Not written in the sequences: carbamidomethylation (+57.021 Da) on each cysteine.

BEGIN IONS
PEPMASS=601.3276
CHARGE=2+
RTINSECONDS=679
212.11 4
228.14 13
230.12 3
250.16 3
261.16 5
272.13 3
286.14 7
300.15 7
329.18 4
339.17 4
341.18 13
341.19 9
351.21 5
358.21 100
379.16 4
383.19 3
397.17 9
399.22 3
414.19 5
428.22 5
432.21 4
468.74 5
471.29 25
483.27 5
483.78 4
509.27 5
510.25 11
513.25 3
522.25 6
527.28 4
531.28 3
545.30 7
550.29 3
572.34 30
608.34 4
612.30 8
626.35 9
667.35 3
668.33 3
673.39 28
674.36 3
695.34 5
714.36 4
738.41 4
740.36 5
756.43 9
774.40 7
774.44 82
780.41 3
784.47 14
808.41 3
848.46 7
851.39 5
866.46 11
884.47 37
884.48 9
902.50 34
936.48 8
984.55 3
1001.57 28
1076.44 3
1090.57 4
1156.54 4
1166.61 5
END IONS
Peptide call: AEVQTTTLPNK
Certainty: firm, 99%
Modifications: none | Formula: C51H88N14O19 | Intensity explained: 56% | Backbone bonds with an ion: 8 of 10 | Neutral mass: 1200.641 Da | Specificity: one end was not made by the enzyme
Fragment assignments:
261.16 → y2
300.15 → b3
341.18 → y3-NH3
358.21 → y3
432.21 → int. QTTT
471.29 → y4
572.34 → y5
612.30 → b6-H2O
673.39 → y6
756.43 → y7-H2O
774.44 → y7
884.48 → y8-H2O
902.50 → y8
984.55 → y9-NH3
1001.57 → y9

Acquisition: Enzyme: trypsin. The instrument in this experiment was timsTOF Pro.